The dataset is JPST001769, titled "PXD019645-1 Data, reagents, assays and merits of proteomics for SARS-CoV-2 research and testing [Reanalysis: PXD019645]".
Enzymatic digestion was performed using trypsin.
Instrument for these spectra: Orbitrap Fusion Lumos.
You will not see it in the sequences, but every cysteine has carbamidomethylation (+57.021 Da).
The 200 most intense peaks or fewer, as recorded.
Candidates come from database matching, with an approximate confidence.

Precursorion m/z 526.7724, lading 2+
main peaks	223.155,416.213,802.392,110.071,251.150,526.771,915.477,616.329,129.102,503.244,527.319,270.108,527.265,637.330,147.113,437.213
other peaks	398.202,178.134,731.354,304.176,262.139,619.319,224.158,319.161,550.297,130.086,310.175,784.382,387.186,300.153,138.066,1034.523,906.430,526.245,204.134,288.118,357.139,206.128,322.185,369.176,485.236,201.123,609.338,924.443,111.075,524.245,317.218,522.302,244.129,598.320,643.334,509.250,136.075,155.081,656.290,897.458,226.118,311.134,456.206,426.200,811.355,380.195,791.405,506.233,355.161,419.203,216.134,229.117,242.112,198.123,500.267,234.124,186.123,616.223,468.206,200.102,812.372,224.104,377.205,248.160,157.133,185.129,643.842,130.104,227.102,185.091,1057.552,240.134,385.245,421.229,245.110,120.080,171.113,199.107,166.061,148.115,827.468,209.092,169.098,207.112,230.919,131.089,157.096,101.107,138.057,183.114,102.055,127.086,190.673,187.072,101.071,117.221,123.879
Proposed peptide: HIADLSPGDK (confident, 99%)
Intensity explained: 86% | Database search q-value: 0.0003
What each peak is: 101.107 = imm(K) | 110.071 = imm(H) | 111.075 = imm(H) M+1 | 127.086 = PG-CO internal | 129.102 = y1-H2O | 130.086 = y1-NH3 | 130.104 = y1-H2O M+1 | 131.089 = y1-NH3 M+1 | 147.113 = y1 | 148.115 = y1 M+1 | 155.081 = PG internal | 157.096 = SP-CO internal | 157.133 = IA-CO internal | 183.114 = LS-H2O internal | 185.091 = SP internal | 185.129 = IA internal | 187.072 = AD internal | 201.123 = LS internal | 223.155 = a2 | 224.104 = SPG-H2O internal | 224.158 = a2 M+1 | 229.117 = DL internal | 242.112 = SPG internal | 244.129 = y2-H2O | 245.110 = y2-NH3 | 251.150 = b2 | 262.139 = y2 | 270.108 = PGD internal | 300.153 = y6-NH3++ | 304.176 = b3-H2O | 319.161 = y3 | 322.185 = b3 | 357.139 = SPGD internal | 387.186 = ADLS internal | 398.202 = y4-H2O | 416.213 = y4 | 419.203 = b4-H2O | 437.213 = b4 | 485.236 = y5-H2O | 503.244 = y5 | 522.302 = a5 | 526.771 = p++ | 550.297 = b5 | 598.320 = y6-H2O | 609.338 = a6 | 616.329 = y6 | 619.319 = b6-H2O | 637.330 = b6 | 731.354 = y7 | 784.382 = y8-H2O | 791.405 = b8 | 802.392 = y8 | 897.458 = y9-H2O | 906.430 = b9 | 915.477 = y9